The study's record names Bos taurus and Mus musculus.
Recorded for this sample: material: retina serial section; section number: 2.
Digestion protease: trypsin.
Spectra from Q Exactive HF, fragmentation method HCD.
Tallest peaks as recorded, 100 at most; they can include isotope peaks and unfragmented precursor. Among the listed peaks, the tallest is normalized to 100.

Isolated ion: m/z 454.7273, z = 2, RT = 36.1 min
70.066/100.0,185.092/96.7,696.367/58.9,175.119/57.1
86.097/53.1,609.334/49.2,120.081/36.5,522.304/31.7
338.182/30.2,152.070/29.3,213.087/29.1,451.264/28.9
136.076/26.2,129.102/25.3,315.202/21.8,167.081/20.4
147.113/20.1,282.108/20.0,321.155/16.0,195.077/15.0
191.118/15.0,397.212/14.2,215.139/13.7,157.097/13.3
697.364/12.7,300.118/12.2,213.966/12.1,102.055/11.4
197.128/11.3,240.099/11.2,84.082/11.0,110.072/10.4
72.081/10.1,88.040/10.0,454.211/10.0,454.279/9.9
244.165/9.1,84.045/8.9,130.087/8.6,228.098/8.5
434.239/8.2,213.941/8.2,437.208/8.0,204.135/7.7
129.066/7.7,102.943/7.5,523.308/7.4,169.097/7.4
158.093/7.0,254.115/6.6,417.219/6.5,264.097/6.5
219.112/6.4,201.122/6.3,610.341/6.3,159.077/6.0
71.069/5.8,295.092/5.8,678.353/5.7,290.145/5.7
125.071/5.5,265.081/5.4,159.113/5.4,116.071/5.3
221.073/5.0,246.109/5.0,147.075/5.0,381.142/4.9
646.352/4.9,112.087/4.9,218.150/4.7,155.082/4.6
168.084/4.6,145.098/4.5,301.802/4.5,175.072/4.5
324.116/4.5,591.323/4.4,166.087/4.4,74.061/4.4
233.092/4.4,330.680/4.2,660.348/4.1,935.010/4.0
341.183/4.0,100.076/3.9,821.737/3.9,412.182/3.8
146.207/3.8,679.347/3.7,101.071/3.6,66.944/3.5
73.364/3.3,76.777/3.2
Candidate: DPSSALYR 0.99
Molecular formula: C39H61N11O14
Calculated monoisotopic mass: 907.4399 Da
Mass error: +0.1 ppm
Matched intensity: 58%
Bond coverage: 7 of 7
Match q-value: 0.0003
Precursor neutral mass: 907.440 Da
Order not fixed by the main ion series: none
Labelled peaks: 70.066 = immonium P, 185.092 = a2, 696.367 = y6, 175.119 = y1, 86.097 = immonium L/I, 609.334 = y5, 522.304 = y4, 338.182 = y2, 213.087 = b2, 451.264 = y3, 136.076 = immonium Y, 282.108 = b3-H2O, 321.155 = y2-NH3, 195.077 = b2-H2O, 397.212 = y7++, 697.364 = y6 isotope, 300.118 = b3, 88.040 = a1, 228.098 = SSA-H2O internal, 434.239 = y3-NH3, 523.308 = y4 isotope, 158.093 = y1-NH3, 610.341 = y5 isotope, 159.077 = SA internal, 71.069 = immonium P isotope, 678.353 = y6-H2O, 246.109 = SSA internal, 147.075 = SS-CO internal, 112.087 = immonium R-NH3, 175.072 = SS internal, 591.323 = y5-H2O, 679.347 = y6-NH3